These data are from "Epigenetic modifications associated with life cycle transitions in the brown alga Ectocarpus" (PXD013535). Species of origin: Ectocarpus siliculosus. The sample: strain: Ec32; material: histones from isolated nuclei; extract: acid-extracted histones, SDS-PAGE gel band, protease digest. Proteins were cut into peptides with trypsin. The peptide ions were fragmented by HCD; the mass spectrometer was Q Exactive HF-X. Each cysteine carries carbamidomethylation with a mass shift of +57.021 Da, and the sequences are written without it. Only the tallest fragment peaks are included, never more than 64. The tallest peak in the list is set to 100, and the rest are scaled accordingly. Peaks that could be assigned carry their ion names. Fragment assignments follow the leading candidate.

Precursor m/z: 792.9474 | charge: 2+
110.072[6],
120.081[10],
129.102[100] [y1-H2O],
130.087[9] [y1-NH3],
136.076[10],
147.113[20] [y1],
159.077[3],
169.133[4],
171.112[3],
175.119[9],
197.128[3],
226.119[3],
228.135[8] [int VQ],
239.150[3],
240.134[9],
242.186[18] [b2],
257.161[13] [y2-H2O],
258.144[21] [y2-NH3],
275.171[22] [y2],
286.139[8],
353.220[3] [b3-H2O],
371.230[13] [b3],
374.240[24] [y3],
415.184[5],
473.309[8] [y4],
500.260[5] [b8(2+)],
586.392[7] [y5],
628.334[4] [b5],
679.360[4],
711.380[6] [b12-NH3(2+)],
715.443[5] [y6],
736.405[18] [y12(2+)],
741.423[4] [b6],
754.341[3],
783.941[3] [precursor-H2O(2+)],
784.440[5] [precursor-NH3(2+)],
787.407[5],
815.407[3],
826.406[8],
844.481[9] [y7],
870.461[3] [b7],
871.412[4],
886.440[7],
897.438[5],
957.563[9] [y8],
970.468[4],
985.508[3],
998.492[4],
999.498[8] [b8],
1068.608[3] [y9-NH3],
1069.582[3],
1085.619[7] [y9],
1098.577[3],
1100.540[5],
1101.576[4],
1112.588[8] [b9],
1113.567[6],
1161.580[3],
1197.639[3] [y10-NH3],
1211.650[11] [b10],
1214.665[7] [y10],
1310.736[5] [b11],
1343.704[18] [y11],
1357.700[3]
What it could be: {"IKEEQLEELVVQK": "99%"}
PTMs: none
Molecular formula: C70H121N17O24
Share of listed intensity explained: 73%
Taxon: Ectocarpus siliculosus
Observed mass: 1583.880 Da
Order not fixed by the main ion series: none